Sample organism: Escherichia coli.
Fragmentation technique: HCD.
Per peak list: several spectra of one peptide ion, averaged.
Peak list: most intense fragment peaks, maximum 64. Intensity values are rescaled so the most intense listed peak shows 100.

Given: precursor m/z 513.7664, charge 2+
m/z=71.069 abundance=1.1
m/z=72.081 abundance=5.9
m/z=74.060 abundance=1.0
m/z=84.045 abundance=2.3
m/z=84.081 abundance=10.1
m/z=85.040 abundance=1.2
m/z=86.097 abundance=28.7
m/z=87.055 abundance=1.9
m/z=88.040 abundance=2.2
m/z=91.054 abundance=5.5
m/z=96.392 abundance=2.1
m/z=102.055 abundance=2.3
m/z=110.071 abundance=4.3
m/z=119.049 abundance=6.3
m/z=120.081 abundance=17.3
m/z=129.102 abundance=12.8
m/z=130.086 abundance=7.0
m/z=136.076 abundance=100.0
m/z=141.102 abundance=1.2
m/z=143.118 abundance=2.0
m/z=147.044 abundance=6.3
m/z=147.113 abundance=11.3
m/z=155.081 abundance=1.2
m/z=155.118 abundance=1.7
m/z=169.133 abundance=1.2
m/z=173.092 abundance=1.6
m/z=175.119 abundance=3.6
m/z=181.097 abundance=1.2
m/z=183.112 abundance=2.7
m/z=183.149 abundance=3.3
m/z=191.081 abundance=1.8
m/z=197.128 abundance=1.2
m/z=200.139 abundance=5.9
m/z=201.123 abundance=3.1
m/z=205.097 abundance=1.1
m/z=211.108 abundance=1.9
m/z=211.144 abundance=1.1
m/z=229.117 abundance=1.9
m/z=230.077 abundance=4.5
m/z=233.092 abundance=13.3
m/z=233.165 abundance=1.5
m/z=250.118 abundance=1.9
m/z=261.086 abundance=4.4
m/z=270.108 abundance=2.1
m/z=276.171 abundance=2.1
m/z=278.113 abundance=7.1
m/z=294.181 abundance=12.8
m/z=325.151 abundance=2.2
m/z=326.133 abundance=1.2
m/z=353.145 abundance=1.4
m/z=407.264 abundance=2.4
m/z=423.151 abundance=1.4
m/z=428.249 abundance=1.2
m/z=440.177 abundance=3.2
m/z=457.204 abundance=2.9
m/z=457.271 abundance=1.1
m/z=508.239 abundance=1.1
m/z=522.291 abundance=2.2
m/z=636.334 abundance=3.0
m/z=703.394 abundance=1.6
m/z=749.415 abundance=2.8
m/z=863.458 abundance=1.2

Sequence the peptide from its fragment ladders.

The precursor ion at m/z 513.7664 carries charge 2+, so its neutral mass is 1025.518 Da.

For the y series, read from the C-terminus and start from water plus a proton (19.018):
y1 147.113: +128.095 = K
y2 294.181: +147.068 = F
y3 407.264: +113.083 = L/I
y4 522.291: +115.027 = D
y5 636.334: +114.043 = N
y6 749.415: +113.081 = L/I
y7 863.458: +114.043 = N
Last y -> MH+ (whole peptide): 163.07 = Y

Answer: the peptide is YNLNDIFK, with calculated mass 1025.518 Da. Caveat: nothing in these steps tells L from I.

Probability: 99%
Fragment matches: 147.113 y(1) +K, 294.181 y(2) +F, 407.264 y(3) +I, 522.291 y(4) +D, 636.334 y(5) +N, 749.415 y(6) +L, 863.458 y(7) +N, 278.113 b(2) +YN, 129.102 y(1)-H2O, 130.086 y(1)-NH3, 276.171 y(2)-H2O, 261.086 b(2)-NH3, 250.118 a(2), 201.123 DI-CO internal, 229.117 DI internal, 230.077 ND internal, 457.204 NLND internal, 84.081 K-NH3 immonium, 86.097 L/I immonium, 87.055 N immonium, 88.040 D immonium, 120.081 F immonium, 136.076 Y immonium